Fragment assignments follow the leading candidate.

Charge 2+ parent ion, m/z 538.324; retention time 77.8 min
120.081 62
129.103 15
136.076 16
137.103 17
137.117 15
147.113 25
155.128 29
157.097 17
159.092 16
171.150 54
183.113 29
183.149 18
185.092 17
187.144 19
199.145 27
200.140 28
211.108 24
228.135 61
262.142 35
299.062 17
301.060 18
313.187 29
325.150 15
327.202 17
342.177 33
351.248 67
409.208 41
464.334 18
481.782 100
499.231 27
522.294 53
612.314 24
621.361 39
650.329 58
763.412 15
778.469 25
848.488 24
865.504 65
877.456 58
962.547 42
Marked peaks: y1 +K(+8) = 155.128, y3 +PV = 351.248, y4 +I = 464.334, y6 +WQ = 778.469, y7 +S = 865.504, y8 +P = 962.547, y8²⁺ = 481.782, b5 = 612.314, y1-H2O = 137.117, y7-NH3 = 848.488, a2 = 183.149, internal PSWQ = 499.231, immonium W = 159.092
First choice: IPSWQIPVK(+8)
Match confidence: 0.99
Mods: a heavy SILAC label on K9; Explained intensity: 36%; Bond coverage: 6 of 8; Taxon: Homo sapiens; Precursor neutral mass: 1074.633 Da; Order not shown by the fragments: W4-Q5, P7-V8

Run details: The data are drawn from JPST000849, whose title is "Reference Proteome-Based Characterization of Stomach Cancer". The sample material stems from Homo sapiens. The sample: strain: SNU-1; material: cells; health: stomach cancer; fraction: fraction 7. Digestion enzyme: trypsin. Data were collected with HCD fragmentation on Q Exactive.